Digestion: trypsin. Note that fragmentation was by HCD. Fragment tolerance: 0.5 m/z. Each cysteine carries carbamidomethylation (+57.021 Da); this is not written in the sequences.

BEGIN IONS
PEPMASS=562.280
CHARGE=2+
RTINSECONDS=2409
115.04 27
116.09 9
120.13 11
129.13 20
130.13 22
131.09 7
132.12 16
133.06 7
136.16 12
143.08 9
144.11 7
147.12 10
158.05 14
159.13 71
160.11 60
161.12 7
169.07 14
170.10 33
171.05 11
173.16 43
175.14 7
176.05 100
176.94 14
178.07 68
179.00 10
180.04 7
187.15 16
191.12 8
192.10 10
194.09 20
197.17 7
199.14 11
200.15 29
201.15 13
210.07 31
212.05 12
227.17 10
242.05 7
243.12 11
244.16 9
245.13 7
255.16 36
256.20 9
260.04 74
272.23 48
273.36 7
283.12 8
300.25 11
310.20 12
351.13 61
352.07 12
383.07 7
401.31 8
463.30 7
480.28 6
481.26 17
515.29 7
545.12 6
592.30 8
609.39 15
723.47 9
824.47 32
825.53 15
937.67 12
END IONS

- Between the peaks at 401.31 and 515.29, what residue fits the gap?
  Gap: 113.98 | Match: asparagine (N) | Residue mass: 114.04

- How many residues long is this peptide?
  Residues: 9.

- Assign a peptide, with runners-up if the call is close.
  WLTNQGNYK
Confidence: near certain

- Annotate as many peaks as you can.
  129.13 y1-H2O, 130.13 y1-NH3, 136.16 imm(Y), 147.12 y1, 272.23 a2, 300.25 b2, 310.20 y2, 401.31 b3, 463.30 y4-H2O, 481.26 y4, 515.29 b4, 592.30 y5-NH3, 609.39 y5, 723.47 y6, 824.47 y7, 825.53 y7 isotope, 937.67 y8

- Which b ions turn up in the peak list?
  b2, b3 and b4.